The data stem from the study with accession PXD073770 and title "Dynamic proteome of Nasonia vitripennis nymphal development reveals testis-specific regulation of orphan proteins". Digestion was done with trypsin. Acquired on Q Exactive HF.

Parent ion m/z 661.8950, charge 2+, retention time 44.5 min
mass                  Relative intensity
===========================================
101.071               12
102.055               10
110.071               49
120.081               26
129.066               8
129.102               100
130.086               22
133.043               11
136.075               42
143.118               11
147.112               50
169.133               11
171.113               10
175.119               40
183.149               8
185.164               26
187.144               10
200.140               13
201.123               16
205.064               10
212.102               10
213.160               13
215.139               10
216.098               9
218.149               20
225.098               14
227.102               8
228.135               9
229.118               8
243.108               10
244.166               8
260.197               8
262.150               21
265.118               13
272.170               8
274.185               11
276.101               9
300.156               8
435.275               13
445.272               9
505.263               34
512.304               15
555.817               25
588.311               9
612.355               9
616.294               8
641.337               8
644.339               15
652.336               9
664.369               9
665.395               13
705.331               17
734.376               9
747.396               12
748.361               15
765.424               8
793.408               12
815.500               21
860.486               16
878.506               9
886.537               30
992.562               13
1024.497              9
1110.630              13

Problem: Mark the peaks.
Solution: y1 +K at 147.112 | y2 +A at 218.149 | y4 +NL at 445.272 | y8 at 815.500 | y9 +A at 886.537 | y10++ +H at 512.304 | y11 +S at 1110.630 | y11++ at 555.817 | b2 +LV at 213.160 | b7 at 652.336 | b8 +L at 765.424 | b9 +I at 878.506 | b10 +N at 992.562 | y1-H2O at 129.102 | y1-NH3 at 130.086 | y2-H2O at 200.140 | y2-NH3 at 201.123 | b9-H2O at 860.486 | a2 at 185.164 | int. AGS at 216.098 | imm(H) at 110.071

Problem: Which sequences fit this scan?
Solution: LVSHAGSLINLAK (confidence 99%)

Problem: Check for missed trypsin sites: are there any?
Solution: Missed cleavages: none.

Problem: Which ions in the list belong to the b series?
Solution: b2, b7, b8, b9 and b10.

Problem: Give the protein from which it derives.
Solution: Nucleolar protein 58 (100117102, A0A7M7G379), residues 298 to 310.

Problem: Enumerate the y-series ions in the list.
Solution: y1, y2, y4, y8, y9, y10 and y11.